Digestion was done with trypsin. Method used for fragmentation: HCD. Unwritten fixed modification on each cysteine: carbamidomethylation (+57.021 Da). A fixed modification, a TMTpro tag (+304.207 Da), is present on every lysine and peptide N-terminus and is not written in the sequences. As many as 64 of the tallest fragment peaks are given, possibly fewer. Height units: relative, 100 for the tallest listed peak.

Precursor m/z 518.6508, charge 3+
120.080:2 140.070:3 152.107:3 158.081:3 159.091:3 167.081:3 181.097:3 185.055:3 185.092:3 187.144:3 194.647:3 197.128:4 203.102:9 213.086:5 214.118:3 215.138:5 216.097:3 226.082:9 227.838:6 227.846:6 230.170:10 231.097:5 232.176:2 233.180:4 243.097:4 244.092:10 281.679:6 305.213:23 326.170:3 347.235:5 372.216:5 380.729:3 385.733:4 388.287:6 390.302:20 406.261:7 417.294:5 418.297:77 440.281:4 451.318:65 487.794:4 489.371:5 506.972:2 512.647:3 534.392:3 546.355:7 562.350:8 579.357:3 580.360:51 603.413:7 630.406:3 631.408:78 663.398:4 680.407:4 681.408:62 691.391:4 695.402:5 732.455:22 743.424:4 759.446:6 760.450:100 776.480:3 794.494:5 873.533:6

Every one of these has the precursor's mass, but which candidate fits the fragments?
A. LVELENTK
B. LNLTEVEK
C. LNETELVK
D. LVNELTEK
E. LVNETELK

D; LVNELTEK.

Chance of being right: 0.99
Assigned peaks: {"187.144": "LT-CO internal", "197.128": "LT-H2O internal", "203.102": "TE-CO internal", "213.086": "TE-H2O internal", "214.118": "VN internal", "215.138": "LT internal", "216.097": "NE-CO internal", "226.082": "NE-H2O internal", "231.097": "TE internal", "244.092": "NE internal", "281.679": "y2-H2O(2+)", "305.213": "whole tag", "390.302": "a1", "418.297": "b1", "451.318": "y1", "489.371": "a2", "512.647": "parent-H2O(3+)", "562.350": "y2-H2O", "580.360": "y2", "603.413": "a3", "631.408": "b3", "663.398": "y3-H2O", "681.408": "y3", "732.455": "a4", "743.424": "b4-NH3", "760.450": "b4", "776.480": "y4-H2O", "794.494": "y4", "873.533": "b5"}